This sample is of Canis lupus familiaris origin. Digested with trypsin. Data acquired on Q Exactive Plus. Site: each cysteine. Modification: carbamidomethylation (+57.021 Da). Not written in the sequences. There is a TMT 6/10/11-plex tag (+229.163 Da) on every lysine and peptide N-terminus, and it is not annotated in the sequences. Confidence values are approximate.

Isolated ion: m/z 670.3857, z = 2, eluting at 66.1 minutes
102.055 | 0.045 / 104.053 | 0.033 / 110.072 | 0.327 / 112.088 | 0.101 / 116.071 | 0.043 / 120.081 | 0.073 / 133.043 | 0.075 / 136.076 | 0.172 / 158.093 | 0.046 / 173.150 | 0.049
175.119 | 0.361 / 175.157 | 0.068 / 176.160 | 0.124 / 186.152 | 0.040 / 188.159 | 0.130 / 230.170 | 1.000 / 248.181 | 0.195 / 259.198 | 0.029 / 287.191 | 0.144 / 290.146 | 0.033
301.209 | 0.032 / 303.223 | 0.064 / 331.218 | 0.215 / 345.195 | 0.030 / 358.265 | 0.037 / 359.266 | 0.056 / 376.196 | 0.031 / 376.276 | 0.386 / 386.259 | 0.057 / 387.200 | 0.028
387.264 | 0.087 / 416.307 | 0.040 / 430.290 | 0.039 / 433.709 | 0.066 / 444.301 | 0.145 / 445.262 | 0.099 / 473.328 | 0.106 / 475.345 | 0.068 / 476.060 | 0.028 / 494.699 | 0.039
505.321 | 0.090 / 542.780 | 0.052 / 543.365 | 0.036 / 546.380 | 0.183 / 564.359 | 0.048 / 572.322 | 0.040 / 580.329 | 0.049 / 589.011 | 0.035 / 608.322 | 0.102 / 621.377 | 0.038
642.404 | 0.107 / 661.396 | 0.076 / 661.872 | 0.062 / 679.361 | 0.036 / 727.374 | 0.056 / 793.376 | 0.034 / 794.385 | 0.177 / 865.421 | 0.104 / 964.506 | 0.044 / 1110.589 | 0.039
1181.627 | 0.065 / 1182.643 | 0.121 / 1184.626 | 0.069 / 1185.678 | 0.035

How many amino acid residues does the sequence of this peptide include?
The peptide is 8 residues long.

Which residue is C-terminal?
Lysine (K)

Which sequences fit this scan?
TNYADAVK 0.99

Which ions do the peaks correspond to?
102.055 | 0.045 none / 104.053 | 0.033 none / 110.072 | 0.327 none / 112.088 | 0.101 none / 116.071 | 0.043 none / 120.081 | 0.073 none / 133.043 | 0.075 none / 136.076 | 0.172 imm. Y / 158.093 | 0.046 none / 173.150 | 0.049 none
175.119 | 0.361 none / 175.157 | 0.068 none / 176.160 | 0.124 none / 186.152 | 0.040 none / 188.159 | 0.130 none / 230.170 | 1.000 intact tag / 248.181 | 0.195 none / 259.198 | 0.029 none / 287.191 | 0.144 none / 290.146 | 0.033 none
301.209 | 0.032 none / 303.223 | 0.064 a1 / 331.218 | 0.215 b1 / 345.195 | 0.030 none / 358.265 | 0.037 y1-H2O / 359.266 | 0.056 none / 376.196 | 0.031 none / 376.276 | 0.386 y1 / 386.259 | 0.057 none / 387.200 | 0.028 none
387.264 | 0.087 none / 416.307 | 0.040 none / 430.290 | 0.039 none / 433.709 | 0.066 none / 444.301 | 0.145 none / 445.262 | 0.099 b2 / 473.328 | 0.106 none / 475.345 | 0.068 y2 / 476.060 | 0.028 none / 494.699 | 0.039 none
505.321 | 0.090 none / 542.780 | 0.052 none / 543.365 | 0.036 none / 546.380 | 0.183 y3 / 564.359 | 0.048 none / 572.322 | 0.040 none / 580.329 | 0.049 a3 / 589.011 | 0.035 none / 608.322 | 0.102 b3 / 621.377 | 0.038 none
642.404 | 0.107 none / 661.396 | 0.076 y4 / 661.872 | 0.062 p-NH3²⁺ / 679.361 | 0.036 b4 / 727.374 | 0.056 none / 793.376 | 0.034 none / 794.385 | 0.177 b5 / 865.421 | 0.104 b6 / 964.506 | 0.044 b7 / 1110.589 | 0.039 none
1181.627 | 0.065 none / 1182.643 | 0.121 none / 1184.626 | 0.069 none / 1185.678 | 0.035 none

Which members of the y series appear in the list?
y1, y2, y3 and y4.

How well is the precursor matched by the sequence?
Referenced to the computed m/z of 670.3847, the error is +1.4 ppm.